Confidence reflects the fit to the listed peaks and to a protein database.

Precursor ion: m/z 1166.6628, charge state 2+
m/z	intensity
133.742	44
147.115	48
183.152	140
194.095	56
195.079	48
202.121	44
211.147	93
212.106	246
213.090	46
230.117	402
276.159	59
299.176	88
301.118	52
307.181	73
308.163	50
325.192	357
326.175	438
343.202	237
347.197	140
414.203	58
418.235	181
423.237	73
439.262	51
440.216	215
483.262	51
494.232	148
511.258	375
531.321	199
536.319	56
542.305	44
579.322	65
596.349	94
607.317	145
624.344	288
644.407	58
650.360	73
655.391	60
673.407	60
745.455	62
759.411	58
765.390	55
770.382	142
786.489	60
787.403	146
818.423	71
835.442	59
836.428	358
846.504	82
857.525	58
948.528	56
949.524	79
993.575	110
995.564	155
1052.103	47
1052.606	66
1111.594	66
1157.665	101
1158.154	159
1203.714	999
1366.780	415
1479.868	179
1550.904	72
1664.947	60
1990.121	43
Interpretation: QTLPLDNALYPIFTTILAAEK (0.99)
Chemical formula: C109H174N24O32 | Monoisotopic mass: 2331.2726 Da | Precursor mass error: +16.5 ppm | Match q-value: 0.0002 | Measured neutral mass: 2331.311 Da
Fragment assignments:
133.742	44	n/a
147.115	48	y1
183.152	140	internal-LP-CO
194.095	56	n/a
195.079	48	n/a
202.121	44	a2
211.147	93	internal-LP
212.106	246	b2-H2O
213.090	46	b2-NH3
230.117	402	b2
276.159	59	y2
299.176	88	internal-NAL
301.118	52	internal-DNA
307.181	73	n/a
308.163	50	n/a
325.192	357	b3-H2O
326.175	438	b3-NH3
343.202	237	b3
347.197	140	y3
414.203	58	internal-LDNA
418.235	181	y4
423.237	73	n/a
439.262	51	internal-LPLD
440.216	215	n/a
483.262	51	n/a
494.232	148	n/a
511.258	375	internal-PLDNA
531.321	199	y5
536.319	56	b5-NH3
542.305	44	n/a
579.322	65	n/a
596.349	94	n/a
607.317	145	n/a
624.344	288	internal-PLDNAL
644.407	58	y6
650.360	73	b6-H2O
655.391	60	n/a
673.407	60	n/a
745.455	62	y7
759.411	58	n/a
765.390	55	b7-NH3
770.382	142	n/a
786.489	60	n/a
787.403	146	n/a
818.423	71	n/a
835.442	59	b8-H2O
836.428	358	b8-NH3
846.504	82	y8
857.525	58	n/a
948.528	56	b9-H2O
949.524	79	n/a
993.575	110	y9
995.564	155	y18++
1052.103	47	y19++
1052.606	66	y19++ 13C
1111.594	66	b10-H2O
1157.665	101	p-H2O++
1158.154	159	p-NH3++
1203.714	999	y11
1366.780	415	y12
1479.868	179	y13
1550.904	72	y14
1664.947	60	y15
1990.121	43	y18

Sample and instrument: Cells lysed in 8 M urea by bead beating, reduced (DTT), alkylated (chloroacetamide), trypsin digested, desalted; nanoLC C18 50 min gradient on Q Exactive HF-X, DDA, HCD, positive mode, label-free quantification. Proteins were cut into peptides with trypsin. Mass spectrometer Q Exactive HF-X, fragmentation HCD.